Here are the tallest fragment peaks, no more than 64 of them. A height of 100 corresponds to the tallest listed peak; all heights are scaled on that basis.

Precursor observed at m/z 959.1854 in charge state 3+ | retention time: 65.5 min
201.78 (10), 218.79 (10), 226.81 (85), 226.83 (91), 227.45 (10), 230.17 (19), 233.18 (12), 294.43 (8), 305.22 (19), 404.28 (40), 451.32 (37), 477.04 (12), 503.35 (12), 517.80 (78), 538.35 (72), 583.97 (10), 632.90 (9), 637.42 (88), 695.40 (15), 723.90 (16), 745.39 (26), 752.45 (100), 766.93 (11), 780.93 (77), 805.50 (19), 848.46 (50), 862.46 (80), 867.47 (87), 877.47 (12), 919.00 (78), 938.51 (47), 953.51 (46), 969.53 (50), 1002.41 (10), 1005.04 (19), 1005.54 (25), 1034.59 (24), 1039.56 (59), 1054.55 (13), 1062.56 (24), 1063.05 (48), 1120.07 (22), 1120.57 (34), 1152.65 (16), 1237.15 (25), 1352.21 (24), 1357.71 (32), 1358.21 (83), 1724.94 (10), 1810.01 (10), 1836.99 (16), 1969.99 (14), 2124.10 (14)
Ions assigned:
  451.32 y1
  538.35 y2
  637.42 y3
  752.45 y4
  867.47 y5
  938.51 y6
  1039.56 y7
  1152.65 y8
  404.28 b1
  503.35 b2
  1034.59 b6
  517.80 b6 2+
  695.40 b9 2+
  723.90 b10 2+
  780.93 b11 2+
  862.46 b12 2+
  1836.99 b13
  919.00 b13 2+
  969.53 b14 2+
  1005.04 b15 2+
  2124.10 b16
  1062.56 b16 2+
  1120.07 b17 2+
  805.50 b4-NH3
  953.51 precursor-NH3 3+
  305.22 whole tag
  1005.54 b15 2+ iso1
  1063.05 b16 2+ iso1
  1120.57 b17 2+ iso1
Likeliest peptide: [TMTpro]-VVYRPDINQGNYLTAN[Deamidated]DVSK[TMTpro], probability 99%
Elemental formula: C115[13C]14H205N29[15N]4O40; Monoisotopic mass: 2874.5373 Da; Bond coverage: 14 of 19; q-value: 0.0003

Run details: Protease used: trypsin. Run on Orbitrap Fusion Lumos.